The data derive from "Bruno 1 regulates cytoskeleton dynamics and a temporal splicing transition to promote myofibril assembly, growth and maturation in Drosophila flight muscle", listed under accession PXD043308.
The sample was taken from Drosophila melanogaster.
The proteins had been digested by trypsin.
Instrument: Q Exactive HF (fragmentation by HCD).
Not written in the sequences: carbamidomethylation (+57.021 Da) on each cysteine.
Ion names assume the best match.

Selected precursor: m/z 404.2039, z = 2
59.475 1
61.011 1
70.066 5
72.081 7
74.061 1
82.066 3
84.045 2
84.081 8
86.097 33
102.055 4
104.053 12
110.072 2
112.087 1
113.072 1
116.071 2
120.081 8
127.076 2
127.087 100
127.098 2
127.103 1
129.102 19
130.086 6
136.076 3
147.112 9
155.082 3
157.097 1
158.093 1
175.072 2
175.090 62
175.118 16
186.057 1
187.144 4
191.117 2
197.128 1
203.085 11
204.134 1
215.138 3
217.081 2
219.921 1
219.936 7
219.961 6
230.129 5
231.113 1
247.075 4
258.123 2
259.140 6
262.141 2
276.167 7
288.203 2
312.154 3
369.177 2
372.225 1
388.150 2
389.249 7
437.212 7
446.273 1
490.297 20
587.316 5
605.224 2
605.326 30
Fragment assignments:
- y1, 175.118
- y2, 276.167
- y3, 389.249
- y4, 490.297
- y5, 605.326
- b2, 203.085
- y1-NH3, 158.093
- y2-NH3, 259.140
- y3-NH3, 372.225
- y5-H2O, 587.316
- a2, 175.090
- TL-CO internal, 187.144
- TL-H2O internal, 197.128
- TL internal, 215.138
- DT internal, 217.081
- MD internal, 247.075
- imm. T, 74.061
- imm. L/I, 86.097
- imm. M, 104.053
- imm. R-NH3, 112.087
Sequence: AMDTLTR
Probability: 99%
Mods: none | Elemental formula: C32H58N10O12S | Theoretical neutral mass: 806.3956 Da | Intensity explained: 49% | Bond coverage: 5 of 6 | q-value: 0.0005 | Protein: EG:63B12.11 protein (EG:63B12.11, O97419) | Species: Drosophila melanogaster